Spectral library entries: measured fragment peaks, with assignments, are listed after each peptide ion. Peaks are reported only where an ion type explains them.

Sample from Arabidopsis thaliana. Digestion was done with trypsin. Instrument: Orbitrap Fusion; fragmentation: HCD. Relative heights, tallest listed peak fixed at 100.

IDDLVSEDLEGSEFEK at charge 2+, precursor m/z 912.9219
120.081; 1 "immonium F"
129.102; 2 "y1-H2O+"
130.086; 2 "y1-NH3+"
147.112; 4 "y1+"
185.164; 5 "int LV-CO"
187.107; 1 "int VS"
201.123; 14 "a2+"
213.159; 3 "int LV"
217.081; 1 "int SE"
229.118; 19 "b2+"
231.061; 2 "int DD"
256.093; 2 "int EGS-H2O"
258.144; 3 "y2-H2O+"
274.102; 2 "int EGS"
276.156; 4 "y2+"
277.117; 2 "int EF"
314.099; 1 "int SED-H2O"
316.150; 5 "a3+"
326.135; 2 "b3-H2O+"
328.186; 5 "int DLV"
332.108; 5 "int SED"
340.149; 1 "int EDL-H2O"
344.145; 100 "b3+"
358.161; 2 "int EDL"
403.146; 2 "int EGSE"
415.221; 2 "int DLVS"
423.224; 12 "y3+"
429.234; 20 "a4+"
431.178; 2 "int VSED"
443.213; 16 "int DDLV"
445.193; 2 "int SEDL"
457.229; 15 "b4+"
528.299; 4 "a5+"
534.256; 3 "y4-H2O+"
552.266; 7 "y4+"
556.302; 2 "b5+"
639.300; 5 "y5+"
696.319; 26 "y6+"
807.356; 4 "y7-H2O+"
825.362; 13 "y7+"
938.446; 14 "y8+"
1053.472; 14 "y9+"
1182.515; 14 "y10+"
1251.535; 8 "y11-H2O+"
1269.547; 71 "y11+"
1350.603; 3 "y12-H2O+"
1368.614; 22 "y12+"
1481.694; 3 "y13+"
1596.728; 2 "y14+"
How sure: 99%

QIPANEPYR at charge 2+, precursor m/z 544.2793
84.044; 2 "immonium E-H2O"
86.096; 12 "immonium L/I"
101.071; 2 "a1+"
136.075; 3 "immonium Y"
141.102; 5 "int PA-CO"
158.092; 6 "y1-NH3+"
169.097; 6 "int PA"
175.119; 5 "y1+"
214.155; 46 "a2+"
224.139; 7 "b2-H2O+"
225.123; 2 "b2-NH3+"
242.150; 7 "b2+"
412.183; 4 "int PANE"
415.195; 3 "y7-NH3++"
418.208; 4 "y3-NH3+"
423.708; 28 "y7++"
435.234; 13 "y3+"
535.272; 3 "precursor-H2O++"
564.277; 3 "y4+"
678.318; 13 "y5+"
732.330; 1 "y6-NH3+"
749.355; 14 "y6+"
828.396; 1 "y7-H2O+"
829.381; 4 "y7-NH3+"
846.407; 100 "y7+"
How sure: 99%

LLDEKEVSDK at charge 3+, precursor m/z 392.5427
84.080; 33 "immonium K-NH3"
86.096; 100 "immonium L/I"
129.102; 76 "y1-H2O+"
130.086; 19 "y1-NH3+"
147.112; 34 "y1+"
199.180; 38 "a2+"
201.123; 20 "int LD-CO"
227.175; 7 "b2+"
229.118; 19 "int LD"
244.130; 8 "y2-H2O+"
262.140; 17 "y2+"
349.173; 41 "y3+"
353.197; 11 "y6++"
408.711; 20 "y7-H2O++"
448.242; 24 "y4+"
475.227; 16 "y8++"
502.216; 11 "int DEKE"
559.275; 15 "y5-H2O+"
577.284; 34 "y5+"
705.380; 20 "y6+"
834.425; 14 "y7+"
How sure: 99%

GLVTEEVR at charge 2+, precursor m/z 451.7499
84.044; 1 "immonium E-H2O"
86.096; 25 "immonium L/I"
102.055; 1 "immonium E"
143.118; 77 "a2+"
158.092; 4 "y1-NH3+"
171.113; 29 "b2+"
173.129; 6 "int VT-CO"
175.119; 16 "y1+"
183.112; 2 "int VT-H2O"
201.123; 8 "int VT"
203.103; 2 "int TE-CO"
231.097; 4 "int TE"
257.161; 4 "y2-NH3+"
259.093; 1 "int EE"
270.181; 4 "b3+"
274.188; 27 "y2+"
357.693; 2 "y6-H2O++"
360.140; 5 "int TEE"
371.230; 1 "b4+"
386.204; 2 "y3-NH3+"
403.230; 13 "y3+"
442.745; 1 "precursor-H2O++"
459.209; 3 "int VTEE"
514.263; 2 "y4-H2O+"
515.244; 1 "y4-NH3+"
532.272; 27 "y4+"
615.309; 3 "y5-H2O+"
616.289; 2 "y5-NH3+"
633.320; 100 "y5+"
714.376; 5 "y6-H2O+"
732.387; 48 "y6+"
How sure: 99%

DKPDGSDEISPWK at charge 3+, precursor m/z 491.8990
102.055; 18 "immonium E"
129.102; 61 "y1-H2O+"
147.112; 11 "y1+"
159.092; 17 "immonium W"
185.092; 14 "int SP"
213.086; 12 "int PD"
226.117; 15 "b2-H2O+"
284.140; 27 "int PW"
333.194; 36 "y2+"
413.658; 12 "b8-H2O++"
430.246; 66 "y3+"
513.229; 19 "b5+"
517.278; 100 "y4+"
630.359; 26 "y5+"
715.288; 28 "b7+"
844.329; 43 "b8+"
961.475; 19 "y8+"
How sure: 99%